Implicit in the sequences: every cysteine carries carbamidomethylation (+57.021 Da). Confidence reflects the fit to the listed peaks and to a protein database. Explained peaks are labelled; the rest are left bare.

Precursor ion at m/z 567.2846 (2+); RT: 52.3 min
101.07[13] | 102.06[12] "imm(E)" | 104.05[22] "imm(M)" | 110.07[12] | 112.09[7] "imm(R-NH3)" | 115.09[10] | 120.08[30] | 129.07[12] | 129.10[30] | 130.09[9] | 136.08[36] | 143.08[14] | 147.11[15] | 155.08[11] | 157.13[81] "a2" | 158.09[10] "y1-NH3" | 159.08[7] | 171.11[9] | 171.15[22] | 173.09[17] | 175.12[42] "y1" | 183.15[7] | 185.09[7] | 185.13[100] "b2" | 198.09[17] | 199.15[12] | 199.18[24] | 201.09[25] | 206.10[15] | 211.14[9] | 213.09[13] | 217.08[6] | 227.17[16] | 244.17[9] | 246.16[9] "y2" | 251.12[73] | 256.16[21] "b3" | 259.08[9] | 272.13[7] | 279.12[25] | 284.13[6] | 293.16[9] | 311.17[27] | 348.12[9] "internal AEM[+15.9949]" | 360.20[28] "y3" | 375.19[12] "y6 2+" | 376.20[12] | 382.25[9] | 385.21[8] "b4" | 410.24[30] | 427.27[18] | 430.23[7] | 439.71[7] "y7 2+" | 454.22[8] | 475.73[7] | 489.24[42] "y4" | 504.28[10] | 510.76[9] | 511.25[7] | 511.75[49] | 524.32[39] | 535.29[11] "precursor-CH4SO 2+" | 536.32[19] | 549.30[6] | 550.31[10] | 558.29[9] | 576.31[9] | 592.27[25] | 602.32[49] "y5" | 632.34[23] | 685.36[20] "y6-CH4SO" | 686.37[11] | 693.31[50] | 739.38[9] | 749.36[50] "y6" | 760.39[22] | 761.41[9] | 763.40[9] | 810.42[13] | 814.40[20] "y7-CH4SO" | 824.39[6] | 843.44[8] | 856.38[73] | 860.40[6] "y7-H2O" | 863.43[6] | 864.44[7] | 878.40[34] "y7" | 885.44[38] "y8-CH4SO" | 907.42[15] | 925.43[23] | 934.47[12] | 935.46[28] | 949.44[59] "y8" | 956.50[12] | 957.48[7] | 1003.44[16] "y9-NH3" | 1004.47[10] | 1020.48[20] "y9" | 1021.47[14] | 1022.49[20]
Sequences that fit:
* LAAEM[+15.9949]LENAR - 0.99
Molecular formula: C46H80N14O17S; Calculated monoisotopic mass: 1132.5547 Da; Share of listed intensity explained: 37%; Cleavages seen: 9 of 9; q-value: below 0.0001; Order not fixed by the main ion series: none

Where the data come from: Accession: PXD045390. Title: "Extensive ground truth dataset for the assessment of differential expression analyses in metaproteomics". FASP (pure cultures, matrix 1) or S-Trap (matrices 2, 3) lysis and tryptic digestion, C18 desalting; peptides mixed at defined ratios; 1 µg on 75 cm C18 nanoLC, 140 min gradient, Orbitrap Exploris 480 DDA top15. Proteolysis: trypsin. Instrument: Orbitrap Exploris 480 (fragmentation by HCD).